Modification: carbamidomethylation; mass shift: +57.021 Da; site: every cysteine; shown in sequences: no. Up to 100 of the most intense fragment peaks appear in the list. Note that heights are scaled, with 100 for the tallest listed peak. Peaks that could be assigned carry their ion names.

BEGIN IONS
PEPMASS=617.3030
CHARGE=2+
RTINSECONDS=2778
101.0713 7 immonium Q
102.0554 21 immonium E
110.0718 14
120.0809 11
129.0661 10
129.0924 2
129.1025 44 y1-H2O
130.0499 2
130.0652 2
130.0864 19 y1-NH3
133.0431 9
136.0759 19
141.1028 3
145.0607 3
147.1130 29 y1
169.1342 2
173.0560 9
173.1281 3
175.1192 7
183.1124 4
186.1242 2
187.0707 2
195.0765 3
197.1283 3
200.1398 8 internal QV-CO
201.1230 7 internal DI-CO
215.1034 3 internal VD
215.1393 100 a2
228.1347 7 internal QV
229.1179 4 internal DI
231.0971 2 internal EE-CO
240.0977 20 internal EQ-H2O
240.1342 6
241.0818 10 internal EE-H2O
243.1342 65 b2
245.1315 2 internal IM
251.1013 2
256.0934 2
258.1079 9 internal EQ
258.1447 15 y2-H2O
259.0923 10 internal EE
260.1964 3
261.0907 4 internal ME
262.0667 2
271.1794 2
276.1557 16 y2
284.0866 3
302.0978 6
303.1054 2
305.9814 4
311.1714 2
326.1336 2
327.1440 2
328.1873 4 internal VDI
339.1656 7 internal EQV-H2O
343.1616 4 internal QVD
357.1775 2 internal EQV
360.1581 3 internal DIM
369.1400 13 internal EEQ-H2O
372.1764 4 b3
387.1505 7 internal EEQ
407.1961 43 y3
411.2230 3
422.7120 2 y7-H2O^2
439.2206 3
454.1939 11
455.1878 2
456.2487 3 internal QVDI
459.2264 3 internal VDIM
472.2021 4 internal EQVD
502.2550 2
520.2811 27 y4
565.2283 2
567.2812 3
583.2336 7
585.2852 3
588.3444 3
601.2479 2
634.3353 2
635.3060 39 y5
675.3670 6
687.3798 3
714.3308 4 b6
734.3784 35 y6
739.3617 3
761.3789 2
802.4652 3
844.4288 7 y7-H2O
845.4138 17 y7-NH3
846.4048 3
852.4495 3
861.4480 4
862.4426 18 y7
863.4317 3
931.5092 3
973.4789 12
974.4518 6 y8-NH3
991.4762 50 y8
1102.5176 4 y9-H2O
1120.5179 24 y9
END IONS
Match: IEEQVDIMEK (confident)
PTMs: none
Molecular formula: C52H88N12O20S
Calculated monoisotopic mass: 1232.5959 Da
Mass error: -3.6 ppm
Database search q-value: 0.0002
Protein's organism: Clostridioides difficile
Measured neutral mass: 1232.591 Da
Order not fixed by the main ion series: none

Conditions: The biological source of the sample is Clostridioides difficile 630. Conditions of this sample: strain: 630; material: spores; extract: total spore proteins, urea 8 M. For digestion, trypsin was used. MS2 spectra: HCD, acquired on Q Exactive HF.